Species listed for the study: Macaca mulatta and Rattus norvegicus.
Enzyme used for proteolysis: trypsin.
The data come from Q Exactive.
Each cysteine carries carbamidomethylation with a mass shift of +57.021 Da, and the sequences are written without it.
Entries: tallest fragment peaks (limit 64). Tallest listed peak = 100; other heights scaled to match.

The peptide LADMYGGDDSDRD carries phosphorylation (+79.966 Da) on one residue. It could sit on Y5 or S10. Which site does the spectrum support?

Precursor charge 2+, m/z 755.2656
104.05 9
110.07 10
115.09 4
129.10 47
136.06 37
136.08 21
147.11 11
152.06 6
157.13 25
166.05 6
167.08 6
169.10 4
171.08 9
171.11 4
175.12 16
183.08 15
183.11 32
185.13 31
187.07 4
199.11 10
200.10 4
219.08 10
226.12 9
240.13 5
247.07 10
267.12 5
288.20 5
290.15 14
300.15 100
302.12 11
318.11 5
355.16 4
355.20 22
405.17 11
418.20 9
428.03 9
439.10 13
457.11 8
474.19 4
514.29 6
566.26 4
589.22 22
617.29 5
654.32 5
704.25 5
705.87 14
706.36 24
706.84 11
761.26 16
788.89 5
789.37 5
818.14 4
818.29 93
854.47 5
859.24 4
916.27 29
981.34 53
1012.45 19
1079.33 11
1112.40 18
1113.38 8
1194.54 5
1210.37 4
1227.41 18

Agreement with y7 at 859.24 and y8 at 916.27 is found for S10 but not for Y5. The peptide is LADMYGGDDS[+79.9663]DRD, with the modification on S10.

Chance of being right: 99%
Assigned peaks: 290.15: y2 | 405.17: y3 | 859.24: y7 | 916.27: y8 | 1079.33: y9 | 1210.37: y10 | 185.13: b2 | 300.15: b3 | 474.19: y4-H3PO4 | 589.22: y5-H3PO4 | 704.25: y6-H3PO4 | 761.26: y7-H3PO4 | 818.29: y8-H3PO4 | 981.34: y9-H3PO4 | 1112.40: y10-H3PO4 | 1227.41: y11-H3PO4 | 157.13: a2 | 187.07: internal AD | 219.08: internal DM-CO | 247.07: internal DM | 318.11: internal ADM | 104.05: Imm-M | 136.08: Imm-Y